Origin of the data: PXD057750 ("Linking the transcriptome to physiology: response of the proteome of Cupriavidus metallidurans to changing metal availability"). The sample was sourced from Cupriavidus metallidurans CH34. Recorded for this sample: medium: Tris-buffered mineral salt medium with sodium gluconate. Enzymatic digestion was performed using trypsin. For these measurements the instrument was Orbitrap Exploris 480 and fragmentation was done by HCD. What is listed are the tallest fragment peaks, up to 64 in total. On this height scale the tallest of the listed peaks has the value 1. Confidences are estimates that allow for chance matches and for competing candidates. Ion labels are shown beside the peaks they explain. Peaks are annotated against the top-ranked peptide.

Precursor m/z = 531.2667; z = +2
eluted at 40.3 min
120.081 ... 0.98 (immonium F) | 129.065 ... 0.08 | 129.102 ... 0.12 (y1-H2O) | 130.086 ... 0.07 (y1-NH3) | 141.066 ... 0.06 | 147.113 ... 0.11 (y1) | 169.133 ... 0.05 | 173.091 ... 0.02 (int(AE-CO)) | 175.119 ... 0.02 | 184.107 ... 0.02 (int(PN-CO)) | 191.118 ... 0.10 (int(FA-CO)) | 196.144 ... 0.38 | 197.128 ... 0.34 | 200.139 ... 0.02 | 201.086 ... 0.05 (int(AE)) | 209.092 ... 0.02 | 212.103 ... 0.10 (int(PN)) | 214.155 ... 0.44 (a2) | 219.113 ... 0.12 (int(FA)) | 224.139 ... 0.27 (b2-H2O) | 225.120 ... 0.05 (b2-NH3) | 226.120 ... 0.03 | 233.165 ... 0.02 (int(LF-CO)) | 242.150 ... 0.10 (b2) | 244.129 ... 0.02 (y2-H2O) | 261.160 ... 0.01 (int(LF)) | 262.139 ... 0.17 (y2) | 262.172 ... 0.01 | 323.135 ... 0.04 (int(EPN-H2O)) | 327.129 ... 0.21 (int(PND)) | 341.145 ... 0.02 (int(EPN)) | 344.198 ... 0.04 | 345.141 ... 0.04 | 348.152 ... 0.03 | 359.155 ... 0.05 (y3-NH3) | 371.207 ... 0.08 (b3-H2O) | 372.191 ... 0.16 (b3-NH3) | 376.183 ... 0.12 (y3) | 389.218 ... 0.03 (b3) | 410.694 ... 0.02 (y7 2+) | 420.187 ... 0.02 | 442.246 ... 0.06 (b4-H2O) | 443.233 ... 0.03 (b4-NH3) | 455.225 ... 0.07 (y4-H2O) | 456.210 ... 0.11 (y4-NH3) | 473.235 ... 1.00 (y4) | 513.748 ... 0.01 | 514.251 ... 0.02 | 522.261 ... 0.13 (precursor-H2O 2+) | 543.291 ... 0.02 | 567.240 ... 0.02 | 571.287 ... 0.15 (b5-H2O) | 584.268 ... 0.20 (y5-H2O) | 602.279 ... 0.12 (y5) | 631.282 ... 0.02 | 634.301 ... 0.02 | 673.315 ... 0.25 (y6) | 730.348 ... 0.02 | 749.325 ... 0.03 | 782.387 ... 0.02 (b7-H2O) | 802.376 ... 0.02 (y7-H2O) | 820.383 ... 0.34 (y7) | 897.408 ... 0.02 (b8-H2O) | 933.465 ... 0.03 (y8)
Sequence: QLFAEPNDK
Certainty: very high, 99%
Lower-ranked matches: none close
PTMs: none
Elemental formula: C47H72N12O16
Matched intensity: 83%
Protein: Glutamate and aspartate transporter subunit periplasmic-binding component of ABC superfamily (gltI, Q1LQI9)
Location: 291-299
Organism: Cupriavidus metallidurans
Precursor neutral mass: 1060.519 Da
Stretches of unproven order: none